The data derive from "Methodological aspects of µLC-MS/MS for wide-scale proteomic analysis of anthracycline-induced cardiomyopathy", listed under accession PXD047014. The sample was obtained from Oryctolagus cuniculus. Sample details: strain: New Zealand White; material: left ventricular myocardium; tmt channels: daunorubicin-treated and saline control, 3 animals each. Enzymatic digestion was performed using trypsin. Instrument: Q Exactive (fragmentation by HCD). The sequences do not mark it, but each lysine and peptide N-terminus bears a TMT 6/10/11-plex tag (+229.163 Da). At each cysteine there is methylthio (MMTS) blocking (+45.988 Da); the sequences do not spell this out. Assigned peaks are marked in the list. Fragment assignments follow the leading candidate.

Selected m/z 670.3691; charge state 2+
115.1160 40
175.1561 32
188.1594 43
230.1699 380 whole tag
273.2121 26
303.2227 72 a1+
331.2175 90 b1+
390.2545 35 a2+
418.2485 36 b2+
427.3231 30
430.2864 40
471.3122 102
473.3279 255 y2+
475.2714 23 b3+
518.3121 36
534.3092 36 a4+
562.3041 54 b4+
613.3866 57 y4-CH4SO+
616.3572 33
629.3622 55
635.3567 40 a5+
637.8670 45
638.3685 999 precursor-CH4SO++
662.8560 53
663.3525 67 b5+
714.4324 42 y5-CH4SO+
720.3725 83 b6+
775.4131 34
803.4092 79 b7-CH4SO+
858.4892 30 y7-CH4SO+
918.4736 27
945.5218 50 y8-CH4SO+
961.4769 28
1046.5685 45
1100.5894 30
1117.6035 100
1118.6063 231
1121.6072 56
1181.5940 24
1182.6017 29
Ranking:
1. TSGSTGM(ox)PK: 0.99
Modified residues: oxidation on M7
Formula: C50[13C]8H100N12[15N]2O19S
Precursor error: +1.3 ppm
Intensity explained: 68%
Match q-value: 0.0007
Protein match: Propionate--CoA ligase (ACSS1, G1T4S6)
Taxon: Oryctolagus cuniculus